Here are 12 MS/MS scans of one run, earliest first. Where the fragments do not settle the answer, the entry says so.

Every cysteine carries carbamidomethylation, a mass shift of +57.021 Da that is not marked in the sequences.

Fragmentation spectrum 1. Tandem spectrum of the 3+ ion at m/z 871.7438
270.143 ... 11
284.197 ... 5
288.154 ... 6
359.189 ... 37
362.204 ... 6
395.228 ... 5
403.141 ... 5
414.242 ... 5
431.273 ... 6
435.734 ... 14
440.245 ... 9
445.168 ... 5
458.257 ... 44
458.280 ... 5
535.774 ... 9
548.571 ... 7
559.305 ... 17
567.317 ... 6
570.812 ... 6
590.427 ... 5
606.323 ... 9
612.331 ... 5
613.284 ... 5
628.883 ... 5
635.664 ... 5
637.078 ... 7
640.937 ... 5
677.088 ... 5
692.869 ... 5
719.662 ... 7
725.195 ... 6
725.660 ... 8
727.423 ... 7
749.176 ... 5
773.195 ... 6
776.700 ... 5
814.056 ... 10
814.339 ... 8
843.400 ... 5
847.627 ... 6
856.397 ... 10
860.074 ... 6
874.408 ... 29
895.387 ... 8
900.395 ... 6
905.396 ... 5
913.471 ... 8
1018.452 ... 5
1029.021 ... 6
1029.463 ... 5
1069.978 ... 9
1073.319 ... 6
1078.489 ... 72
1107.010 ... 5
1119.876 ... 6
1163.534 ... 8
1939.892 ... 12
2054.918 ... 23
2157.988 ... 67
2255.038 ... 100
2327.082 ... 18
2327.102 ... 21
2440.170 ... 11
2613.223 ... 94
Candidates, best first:
#1 SSLAVTDDEQGQDGAAPTPDKPASQK	0.90
Molecular formula: C107H173N31O45
Calculated mass: 2612.2202 Da
Organism: Caulobacter vibrioides
Termini: one end was not made by the enzyme
Fragment matches: 2255.038 y22, 2613.223 precursor, 1078.489 y21++, 458.257 b5, 359.189 b4, 2054.918 y20, 559.305 b6, 435.734 y8++, 1939.892 y19, 270.143 b3-H2O, 1069.978 y21-NH3++, 440.245 b5-H2O, 1163.534 y23++, 288.154 b3, 362.204 y3, 900.395 b9-H2O, 284.197 int(LAV)

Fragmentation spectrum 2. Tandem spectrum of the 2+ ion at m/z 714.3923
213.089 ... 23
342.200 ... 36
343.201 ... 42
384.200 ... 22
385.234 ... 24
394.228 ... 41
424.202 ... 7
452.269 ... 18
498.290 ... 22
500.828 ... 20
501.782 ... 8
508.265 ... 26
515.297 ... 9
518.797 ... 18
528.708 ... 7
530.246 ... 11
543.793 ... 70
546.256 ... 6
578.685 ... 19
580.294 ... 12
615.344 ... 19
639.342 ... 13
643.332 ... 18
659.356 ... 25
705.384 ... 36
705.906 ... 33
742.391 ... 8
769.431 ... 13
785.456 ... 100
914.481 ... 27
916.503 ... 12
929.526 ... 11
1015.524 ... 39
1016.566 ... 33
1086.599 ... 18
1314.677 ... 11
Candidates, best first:
#1 IDLATQ(deam)PIGQDKK	0.50
#2 something unlisted	0.50
Fragment matches: 785.456 y7, 543.793 y10++, 1015.524 y9, 705.384 precursor-H2O++, 342.200 b3, 914.481 y8, 508.265 y9++, 643.332 b6, 1086.599 y10, 639.342 int(PIGQDK), 1314.677 y12

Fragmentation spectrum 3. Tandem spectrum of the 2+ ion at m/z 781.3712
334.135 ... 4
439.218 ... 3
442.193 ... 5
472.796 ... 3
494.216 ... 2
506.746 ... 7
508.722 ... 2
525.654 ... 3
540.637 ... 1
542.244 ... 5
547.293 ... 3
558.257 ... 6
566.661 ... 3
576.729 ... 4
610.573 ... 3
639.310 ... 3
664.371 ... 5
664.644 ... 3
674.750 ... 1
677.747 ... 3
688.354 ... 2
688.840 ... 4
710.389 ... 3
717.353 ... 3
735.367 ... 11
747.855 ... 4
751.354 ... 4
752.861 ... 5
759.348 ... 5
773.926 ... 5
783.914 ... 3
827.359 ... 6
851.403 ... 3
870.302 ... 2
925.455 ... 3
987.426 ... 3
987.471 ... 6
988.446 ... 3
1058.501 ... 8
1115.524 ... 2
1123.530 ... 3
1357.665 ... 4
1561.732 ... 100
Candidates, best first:
#1 ADFLGAHDPAQYEK	0.60
#2 something unlisted	0.40
Fragment matches: 1561.732 precursor, 735.367 y6, 1058.501 y9, 558.257 y10++, 827.359 b8, 987.471 y8, 334.135 b3, 1357.665 y12-H2O, 717.353 y6-H2O, 439.218 y3, 1123.530 b11, 1115.524 y10

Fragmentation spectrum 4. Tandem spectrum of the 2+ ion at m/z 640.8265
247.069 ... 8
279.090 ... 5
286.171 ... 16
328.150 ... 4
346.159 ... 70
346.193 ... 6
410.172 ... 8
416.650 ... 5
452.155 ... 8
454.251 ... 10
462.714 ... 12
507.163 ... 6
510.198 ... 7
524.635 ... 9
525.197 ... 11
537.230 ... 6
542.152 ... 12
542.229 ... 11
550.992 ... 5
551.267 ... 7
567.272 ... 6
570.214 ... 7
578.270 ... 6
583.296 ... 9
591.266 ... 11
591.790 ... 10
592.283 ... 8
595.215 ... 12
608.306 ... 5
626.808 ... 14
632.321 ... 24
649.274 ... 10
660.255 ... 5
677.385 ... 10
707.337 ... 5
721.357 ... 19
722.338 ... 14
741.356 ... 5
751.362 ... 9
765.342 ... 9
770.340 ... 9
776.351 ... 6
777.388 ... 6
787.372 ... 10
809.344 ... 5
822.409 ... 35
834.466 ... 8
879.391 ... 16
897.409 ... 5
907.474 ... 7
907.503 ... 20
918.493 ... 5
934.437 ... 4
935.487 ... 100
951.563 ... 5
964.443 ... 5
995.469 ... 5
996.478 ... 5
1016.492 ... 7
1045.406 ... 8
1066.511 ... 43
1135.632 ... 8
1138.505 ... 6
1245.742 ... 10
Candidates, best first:
#1 TLAVADHNIPTE	0.60
#2 something unlisted	0.40
Fragment matches: 935.487 b9, 346.159 y3, 1066.511 y10, 822.409 b8, 632.321 precursor-NH3++, 879.391 y8-NH3, 286.171 b3, 996.478 y9 isotope, 995.469 y9, 328.150 y3-H2O

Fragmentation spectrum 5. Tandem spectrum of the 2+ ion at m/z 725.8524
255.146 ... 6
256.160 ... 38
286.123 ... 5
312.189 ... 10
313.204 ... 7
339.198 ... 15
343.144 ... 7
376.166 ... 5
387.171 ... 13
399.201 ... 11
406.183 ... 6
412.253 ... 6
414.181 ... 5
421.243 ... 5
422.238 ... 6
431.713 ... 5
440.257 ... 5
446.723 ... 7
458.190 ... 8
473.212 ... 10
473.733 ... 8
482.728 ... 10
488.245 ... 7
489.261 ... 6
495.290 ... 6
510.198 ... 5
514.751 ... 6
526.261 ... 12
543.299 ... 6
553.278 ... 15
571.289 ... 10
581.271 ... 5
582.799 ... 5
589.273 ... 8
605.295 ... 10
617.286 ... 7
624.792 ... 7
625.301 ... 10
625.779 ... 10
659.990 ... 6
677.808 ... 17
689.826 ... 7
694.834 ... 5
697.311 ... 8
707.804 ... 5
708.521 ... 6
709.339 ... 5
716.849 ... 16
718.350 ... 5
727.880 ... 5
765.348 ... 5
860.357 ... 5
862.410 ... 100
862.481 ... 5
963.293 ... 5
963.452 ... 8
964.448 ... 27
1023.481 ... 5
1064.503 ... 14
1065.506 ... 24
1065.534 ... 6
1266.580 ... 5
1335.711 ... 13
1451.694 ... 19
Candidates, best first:
#1 ALAMTTPGDTSMVR	0.90
Molecular formula: C59H103N17O21S2
Calculated mass: 1449.6956 Da
Organism: Caulobacter vibrioides
Termini: one end was not made by the enzyme
Fragment matches: 862.410 y8, 716.849 precursor-H2O++, 1064.503 y10, 571.289 b6-H2O, 458.190 int(PGDTS), 963.452 y9, 589.273 y11-H2O++, 488.245 b5, 624.792 y12-H2O++, 765.348 y7, 1266.580 y12, 431.713 y8++

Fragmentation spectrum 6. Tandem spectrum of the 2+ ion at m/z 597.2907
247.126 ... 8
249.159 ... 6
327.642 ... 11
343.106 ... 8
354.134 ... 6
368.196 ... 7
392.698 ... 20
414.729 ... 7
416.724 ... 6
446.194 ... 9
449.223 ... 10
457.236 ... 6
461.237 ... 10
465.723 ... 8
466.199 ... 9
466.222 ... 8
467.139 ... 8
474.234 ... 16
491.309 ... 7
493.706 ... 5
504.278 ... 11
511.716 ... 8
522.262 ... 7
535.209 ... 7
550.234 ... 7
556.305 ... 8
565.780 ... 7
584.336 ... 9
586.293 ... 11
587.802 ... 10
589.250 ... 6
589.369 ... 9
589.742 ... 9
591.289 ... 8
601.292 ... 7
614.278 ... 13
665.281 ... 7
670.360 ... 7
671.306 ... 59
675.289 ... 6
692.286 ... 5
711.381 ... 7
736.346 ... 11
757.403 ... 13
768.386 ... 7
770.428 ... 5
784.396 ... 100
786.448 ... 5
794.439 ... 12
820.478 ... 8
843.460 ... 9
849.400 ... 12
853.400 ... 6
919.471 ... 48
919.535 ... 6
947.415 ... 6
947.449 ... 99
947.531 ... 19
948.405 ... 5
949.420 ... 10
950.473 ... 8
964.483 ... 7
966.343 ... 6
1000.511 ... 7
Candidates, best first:
#1 DRDNIGLYLD	0.40
#2 something unlisted	0.60
Fragment matches: 784.396 b7, 947.449 b8, 671.306 b6, 392.698 b7++, 474.234 b8++, 614.278 b5, 586.293 a5, 327.642 b6-NH3++, 247.126 y2, 522.262 b9-NH3++

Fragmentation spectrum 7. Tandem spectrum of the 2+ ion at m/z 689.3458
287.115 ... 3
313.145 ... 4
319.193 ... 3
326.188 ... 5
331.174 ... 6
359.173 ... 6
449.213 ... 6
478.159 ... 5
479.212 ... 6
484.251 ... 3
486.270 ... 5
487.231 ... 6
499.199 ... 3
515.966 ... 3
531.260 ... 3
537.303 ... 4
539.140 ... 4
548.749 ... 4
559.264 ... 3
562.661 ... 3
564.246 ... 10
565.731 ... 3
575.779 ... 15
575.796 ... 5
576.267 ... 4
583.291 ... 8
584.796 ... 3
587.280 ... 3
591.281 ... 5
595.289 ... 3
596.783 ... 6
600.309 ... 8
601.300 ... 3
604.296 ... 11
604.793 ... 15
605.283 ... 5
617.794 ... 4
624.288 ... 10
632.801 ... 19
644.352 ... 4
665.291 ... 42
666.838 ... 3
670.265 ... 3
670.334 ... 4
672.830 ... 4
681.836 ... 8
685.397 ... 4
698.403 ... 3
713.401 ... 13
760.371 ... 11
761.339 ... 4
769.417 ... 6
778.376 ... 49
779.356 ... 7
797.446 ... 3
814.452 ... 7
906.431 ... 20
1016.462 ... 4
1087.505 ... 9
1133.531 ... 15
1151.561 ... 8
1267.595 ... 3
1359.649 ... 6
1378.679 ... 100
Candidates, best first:
#1 IGGPFQLTDMNGK	0.99
Molecular formula: C60H96N16O19S
Calculated mass: 1376.6758 Da
Organism: Caulobacter vibrioides
Fragment matches: 778.376 y7, 665.291 y6, 906.431 y8, 632.801 y12++, 1133.531 y10-NH3, 604.793 y11++ isotope, 575.779 y10++, 713.401 b7, 604.296 y11++, 760.371 y7-H2O, 564.246 y5, 624.288 y12-NH3++, 583.291 b6-NH3, 600.309 b6, 814.452 b8, 359.173 int(GGPF), 449.213 y4, 486.270 int(PFQL), 685.397 a7, 761.339 y7-NH3, 595.289 y11-H2O++

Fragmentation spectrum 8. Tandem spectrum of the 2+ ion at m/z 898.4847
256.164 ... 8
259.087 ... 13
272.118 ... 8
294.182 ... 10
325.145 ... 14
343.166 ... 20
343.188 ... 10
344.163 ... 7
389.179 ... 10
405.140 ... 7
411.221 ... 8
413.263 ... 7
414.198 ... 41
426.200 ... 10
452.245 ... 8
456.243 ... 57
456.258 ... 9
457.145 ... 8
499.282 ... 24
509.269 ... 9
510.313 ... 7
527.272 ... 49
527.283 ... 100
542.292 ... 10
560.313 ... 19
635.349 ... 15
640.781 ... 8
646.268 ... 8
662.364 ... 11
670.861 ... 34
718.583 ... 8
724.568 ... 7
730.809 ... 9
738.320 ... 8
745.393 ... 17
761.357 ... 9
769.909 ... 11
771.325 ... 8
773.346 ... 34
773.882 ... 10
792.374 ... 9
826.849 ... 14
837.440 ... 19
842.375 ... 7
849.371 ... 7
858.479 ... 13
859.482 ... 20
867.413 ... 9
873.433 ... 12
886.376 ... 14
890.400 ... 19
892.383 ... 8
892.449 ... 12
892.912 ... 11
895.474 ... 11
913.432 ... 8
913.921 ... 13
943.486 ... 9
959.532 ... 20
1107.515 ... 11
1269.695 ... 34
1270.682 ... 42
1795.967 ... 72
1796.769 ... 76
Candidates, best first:
#1 DGVALAPNVTIGQGASIGR	0.90
Molecular formula: C76H130N24O26
Calculated mass: 1794.9588 Da
Organism: Caulobacter vibrioides
Termini: one end was not made by the enzyme
Fragment matches: 527.283 b6, 1795.967 precursor, 456.243 b5, 1269.695 y13, 670.861 y14++, 343.166 b4, 959.532 y10, 560.313 y6, 837.440 b9, 745.393 y8, 635.349 y13++, 325.145 b4-H2O, 858.479 y9, 662.364 y14-NH3++, 509.269 b6-H2O, 256.164 int(ALA)

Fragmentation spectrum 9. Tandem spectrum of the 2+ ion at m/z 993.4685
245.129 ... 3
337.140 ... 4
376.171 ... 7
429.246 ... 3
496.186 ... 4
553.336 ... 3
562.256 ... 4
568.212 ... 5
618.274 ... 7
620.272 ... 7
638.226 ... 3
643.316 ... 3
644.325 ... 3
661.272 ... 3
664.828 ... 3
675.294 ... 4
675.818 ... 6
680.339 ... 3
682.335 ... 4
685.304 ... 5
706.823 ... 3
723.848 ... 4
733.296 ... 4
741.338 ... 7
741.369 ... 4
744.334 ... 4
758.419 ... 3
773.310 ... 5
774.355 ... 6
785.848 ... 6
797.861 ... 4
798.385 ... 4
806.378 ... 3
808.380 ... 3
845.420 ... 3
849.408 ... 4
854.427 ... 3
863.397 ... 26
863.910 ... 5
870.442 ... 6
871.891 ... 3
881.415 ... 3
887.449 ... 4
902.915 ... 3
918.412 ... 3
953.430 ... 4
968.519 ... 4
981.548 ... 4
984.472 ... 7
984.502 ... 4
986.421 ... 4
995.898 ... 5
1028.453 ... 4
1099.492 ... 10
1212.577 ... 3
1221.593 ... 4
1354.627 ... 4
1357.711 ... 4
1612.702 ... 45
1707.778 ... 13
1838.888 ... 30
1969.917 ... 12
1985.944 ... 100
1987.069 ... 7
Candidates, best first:
#1 MLMNQGVIASHDGEEILE	0.99
Molecular formula: C83H136N22O30S2
Calculated mass: 1984.9234 Da
Organism: Caulobacter vibrioides
Termini: one end was not made by the enzyme
Fragment matches: 1612.702 b15, 1838.888 b17, 863.397 b16++, 1707.778 b16-H2O, 1099.492 y10, 984.472 precursor-H2O++, 376.171 b3, 618.274 b5, 774.355 b7, 675.294 b6, 797.861 b15-H2O++, 887.449 b8, 1028.453 y9, 1354.627 b13, 245.129 b2, 1212.577 y11

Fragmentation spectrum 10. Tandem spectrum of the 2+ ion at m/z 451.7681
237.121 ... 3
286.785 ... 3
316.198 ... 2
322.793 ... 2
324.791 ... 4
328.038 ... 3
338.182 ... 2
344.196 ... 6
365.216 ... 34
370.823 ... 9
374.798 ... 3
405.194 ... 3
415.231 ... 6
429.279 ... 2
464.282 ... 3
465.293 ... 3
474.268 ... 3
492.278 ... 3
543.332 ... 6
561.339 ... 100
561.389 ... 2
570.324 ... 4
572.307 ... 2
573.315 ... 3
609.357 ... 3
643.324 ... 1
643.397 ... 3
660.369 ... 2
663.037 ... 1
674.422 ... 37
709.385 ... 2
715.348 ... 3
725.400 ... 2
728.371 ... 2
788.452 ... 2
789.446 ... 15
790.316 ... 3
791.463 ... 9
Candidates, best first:
#1 IDIPVFAK	0.99
Molecular formula: C44H71N9O11
Calculated mass: 901.5273 Da
Organism: Caulobacter vibrioides
Termini: one end was not made by the enzyme
Fragment matches: 561.339 y5, 674.422 y6, 365.216 y3, 789.446 y7, 415.231 int(PVFA), 344.196 int(PVF), 464.282 y4

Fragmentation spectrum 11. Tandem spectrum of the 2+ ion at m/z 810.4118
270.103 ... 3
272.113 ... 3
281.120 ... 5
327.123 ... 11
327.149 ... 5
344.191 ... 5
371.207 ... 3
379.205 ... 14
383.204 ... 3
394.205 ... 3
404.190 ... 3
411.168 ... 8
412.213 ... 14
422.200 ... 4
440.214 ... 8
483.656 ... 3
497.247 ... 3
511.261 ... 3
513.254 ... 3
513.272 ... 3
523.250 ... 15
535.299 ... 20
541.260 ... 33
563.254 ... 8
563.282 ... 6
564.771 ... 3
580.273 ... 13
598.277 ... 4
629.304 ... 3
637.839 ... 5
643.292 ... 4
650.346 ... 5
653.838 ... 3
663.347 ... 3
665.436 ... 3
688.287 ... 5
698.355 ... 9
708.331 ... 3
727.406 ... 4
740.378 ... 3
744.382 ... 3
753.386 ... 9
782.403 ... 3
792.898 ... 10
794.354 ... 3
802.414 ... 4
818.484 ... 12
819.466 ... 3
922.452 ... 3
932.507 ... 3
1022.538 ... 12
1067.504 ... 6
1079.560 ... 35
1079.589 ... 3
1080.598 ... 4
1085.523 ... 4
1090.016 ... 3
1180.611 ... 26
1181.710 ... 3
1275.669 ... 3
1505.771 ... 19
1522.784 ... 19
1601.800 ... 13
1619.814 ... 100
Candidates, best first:
#1 GGPDLTGPNLYGVFGR	0.90
Molecular formula: C73H110N20O22
Calculated mass: 1618.8104 Da
Organism: Caulobacter vibrioides
Termini: one end was not made by the enzyme
Fragment matches: 1619.814 precursor, 1079.560 y10, 541.260 b6, 1180.611 y11, 535.299 y5, 1505.771 y14, 523.250 b6-H2O, 379.205 y3, 580.273 b7-H2O, 1022.538 y9, 698.355 y6, 753.386 y14++, 440.214 b5, 1067.504 b11-H2O, 422.200 b5-H2O, 1085.523 b11, 598.277 b7, 744.382 y14-H2O++, 922.452 b10, 1275.669 y12-H2O

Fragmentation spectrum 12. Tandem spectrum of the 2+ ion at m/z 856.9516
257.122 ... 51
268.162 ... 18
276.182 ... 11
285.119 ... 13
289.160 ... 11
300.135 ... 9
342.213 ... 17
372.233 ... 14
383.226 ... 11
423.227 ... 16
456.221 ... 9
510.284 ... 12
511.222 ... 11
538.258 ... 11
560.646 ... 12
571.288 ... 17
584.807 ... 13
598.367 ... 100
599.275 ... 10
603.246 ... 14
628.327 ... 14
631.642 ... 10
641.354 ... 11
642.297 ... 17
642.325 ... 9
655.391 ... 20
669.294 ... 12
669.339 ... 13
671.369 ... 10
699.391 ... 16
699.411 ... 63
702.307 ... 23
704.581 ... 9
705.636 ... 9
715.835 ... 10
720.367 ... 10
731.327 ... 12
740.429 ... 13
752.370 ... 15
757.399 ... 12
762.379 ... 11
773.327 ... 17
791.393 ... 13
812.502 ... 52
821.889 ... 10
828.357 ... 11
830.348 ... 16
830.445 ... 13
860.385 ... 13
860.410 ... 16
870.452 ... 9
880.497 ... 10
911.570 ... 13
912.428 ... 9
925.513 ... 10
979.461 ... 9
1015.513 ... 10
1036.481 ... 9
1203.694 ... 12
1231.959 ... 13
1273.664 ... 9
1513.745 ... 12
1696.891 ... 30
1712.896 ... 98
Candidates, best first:
#1 AQGLADMDVLTPVLNR	0.90
Molecular formula: C73H125N21O24S
Calculated mass: 1711.8927 Da
Organism: Caulobacter vibrioides
Termini: one end was not made by the enzyme
Fragment matches: 598.367 y5, 1712.896 precursor, 699.411 y6, 812.502 y7, 257.122 b3, 423.227 b5-H2O, 628.327 y11-NH3++, 911.570 y8, 669.294 b7-H2O, 757.399 y14++, 289.160 y2, 538.258 b6-H2O, 720.367 y13-NH3++

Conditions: Biological source: Caulobacter vibrioides NA1000. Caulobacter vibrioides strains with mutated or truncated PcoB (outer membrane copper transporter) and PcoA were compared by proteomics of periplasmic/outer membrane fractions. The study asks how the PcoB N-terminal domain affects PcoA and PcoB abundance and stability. The sample: strain: NA1000; medium: PYE. The enzyme used for digestion was trypsin. Acquisition instrument: timsTOF Pro.